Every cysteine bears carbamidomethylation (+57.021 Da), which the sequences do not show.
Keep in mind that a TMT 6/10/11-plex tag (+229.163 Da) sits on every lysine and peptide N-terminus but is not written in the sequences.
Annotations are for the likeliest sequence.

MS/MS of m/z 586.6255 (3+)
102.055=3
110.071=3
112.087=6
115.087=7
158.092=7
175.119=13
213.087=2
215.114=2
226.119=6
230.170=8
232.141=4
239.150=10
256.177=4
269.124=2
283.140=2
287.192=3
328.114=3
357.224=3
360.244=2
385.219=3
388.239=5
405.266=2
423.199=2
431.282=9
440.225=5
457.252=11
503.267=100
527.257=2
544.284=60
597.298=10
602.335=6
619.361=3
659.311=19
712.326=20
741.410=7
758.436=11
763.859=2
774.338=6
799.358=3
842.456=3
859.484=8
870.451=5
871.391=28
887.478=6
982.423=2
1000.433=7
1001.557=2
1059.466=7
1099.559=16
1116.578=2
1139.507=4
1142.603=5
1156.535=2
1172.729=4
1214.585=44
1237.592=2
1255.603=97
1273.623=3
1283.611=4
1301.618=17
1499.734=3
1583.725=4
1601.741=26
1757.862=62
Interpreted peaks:
102.055,E immonium
112.087,R-17 immonium
158.092,y1-17
175.119,y1
213.087,PD internal
215.114,y2-17
226.119,PQ internal
230.170,cleaved tag
232.141,y2
256.177,VR internal
283.140,PQG internal
287.192,b1
328.114,PDD internal
360.244,a2
385.219,VRE internal
388.239,b2
440.225,y4-17
457.252,y4
503.267,b3
527.257,y5-17
544.284,y5
602.335,b4
659.311,y6
741.410,b5-17
758.436,b5
774.338,y7
859.484,a6
870.451,b6-17
871.391,y8
887.478,b6
982.423,y9-18
1000.433,y9
1099.559,b8
1139.507,y10-17
1156.535,y10
1214.585,b9
1237.592,y11-18
1255.603,y11
1273.623,a10
1283.611,b10-18
1301.618,b10
1757.862,p
Leading candidate: GTDVREPDDSPQGR
Confidence: 99%
Modifications: only the fixed ones | Molecular formula: C68[13C]4H117N22[15N]O28 | Calculated monoisotopic mass: 1756.8543 Da | Explained intensity: 82% | Backbone bonds with an ion: 12 of 13 | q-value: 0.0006 | Source protein: C-type mannose receptor 2 (MRC2, Q9UBG0) | Residues whose order the peaks leave open: P11-Q12

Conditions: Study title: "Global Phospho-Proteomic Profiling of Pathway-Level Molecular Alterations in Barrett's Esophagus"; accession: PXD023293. The sample was obtained from Homo sapiens. The sample: material: esophageal biopsy; multiplexed: Barrett's esophagus, paired adjacent normal and non-Barrett's control biopsies. Peptides were generated by digestion with trypsin. For these measurements the instrument was Q Exactive HF-X. The software merged each recognised isotope cluster into one peak at charge 1.